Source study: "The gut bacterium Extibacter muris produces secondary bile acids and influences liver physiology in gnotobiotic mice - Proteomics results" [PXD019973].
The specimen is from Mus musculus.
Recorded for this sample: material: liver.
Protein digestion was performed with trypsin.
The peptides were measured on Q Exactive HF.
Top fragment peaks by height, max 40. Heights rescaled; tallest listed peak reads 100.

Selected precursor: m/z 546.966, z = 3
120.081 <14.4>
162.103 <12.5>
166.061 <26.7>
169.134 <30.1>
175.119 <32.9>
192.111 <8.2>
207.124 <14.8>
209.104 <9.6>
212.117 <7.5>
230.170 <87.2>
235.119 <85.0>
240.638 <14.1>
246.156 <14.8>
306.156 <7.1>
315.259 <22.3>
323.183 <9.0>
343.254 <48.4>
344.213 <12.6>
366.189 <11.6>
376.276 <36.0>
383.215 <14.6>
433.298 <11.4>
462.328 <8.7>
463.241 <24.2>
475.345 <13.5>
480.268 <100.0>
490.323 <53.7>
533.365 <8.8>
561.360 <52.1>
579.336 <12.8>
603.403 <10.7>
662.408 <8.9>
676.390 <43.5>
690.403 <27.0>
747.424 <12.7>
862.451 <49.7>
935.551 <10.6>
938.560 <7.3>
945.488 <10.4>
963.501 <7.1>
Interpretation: [+229.1629]-LFAEGDTPVPHAR
Estimated confidence: 0.99
Modifications: a TMT 6/10/11-plex tag on the N-terminus
Formula: C71[13C]4H116N19[15N]O21
Calculated monoisotopic mass: 1637.8728 Da
Bonds covered: 12 of 12
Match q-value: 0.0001
Neutral mass: 1637.876 Da
Residues whose order the peaks leave open: none
Explained peaks:
120.081 <14.4> (immonium F)
162.103 <12.5> (unknown)
166.061 <26.7> (unknown)
169.134 <30.1> (unknown)
175.119 <32.9> (y1)
192.111 <8.2> (y3^2)
207.124 <14.8> (int(PH-CO))
209.104 <9.6> (int(HA))
212.117 <7.5> (unknown)
230.170 <87.2> (intact tag)
235.119 <85.0> (int(PH))
240.638 <14.1> (y4^2)
246.156 <14.8> (y2)
306.156 <7.1> (int(PHA))
315.259 <22.3> (a1)
323.183 <9.0> (unknown)
343.254 <48.4> (b1)
344.213 <12.6> (unknown)
366.189 <11.6> (y3-NH3)
376.276 <36.0> (unknown)
383.215 <14.6> (y3)
433.298 <11.4> (unknown)
462.328 <8.7> (a2)
463.241 <24.2> (y4-NH3)
475.345 <13.5> (unknown)
480.268 <100.0> (y4)
490.323 <53.7> (b2)
533.365 <8.8> (a3)
561.360 <52.1> (b3)
579.336 <12.8> (y5)
603.403 <10.7> (unknown)
662.408 <8.9> (a4)
676.390 <43.5> (y6)
690.403 <27.0> (b4)
747.424 <12.7> (b5)
862.451 <49.7> (b6)
935.551 <10.6> (unknown)
938.560 <7.3> (unknown)
945.488 <10.4> (b7-H2O)
963.501 <7.1> (b7)